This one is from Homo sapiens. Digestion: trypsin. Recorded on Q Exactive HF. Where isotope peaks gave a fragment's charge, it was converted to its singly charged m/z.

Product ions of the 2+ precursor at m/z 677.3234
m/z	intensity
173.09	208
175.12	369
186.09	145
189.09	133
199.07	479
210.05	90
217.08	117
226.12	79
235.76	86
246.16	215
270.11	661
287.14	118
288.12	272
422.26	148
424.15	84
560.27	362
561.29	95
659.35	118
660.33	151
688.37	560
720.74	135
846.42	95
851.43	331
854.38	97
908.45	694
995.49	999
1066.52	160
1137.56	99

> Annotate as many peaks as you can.
175.12 y1 | 688.37 y6 | 851.43 y7 | 908.45 y8 | 995.49 y9 | 1066.52 y10 | 1137.56 y11 | 217.08 b2 | 288.12 b3 | 560.27 y11-H2O²⁺ | 199.07 b2-H2O | 270.11 b3-H2O | 189.09 a2 | 173.09 TA internal | 287.14 GTQ internal

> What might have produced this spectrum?
#1 DTAASGYGTQNIR: 99%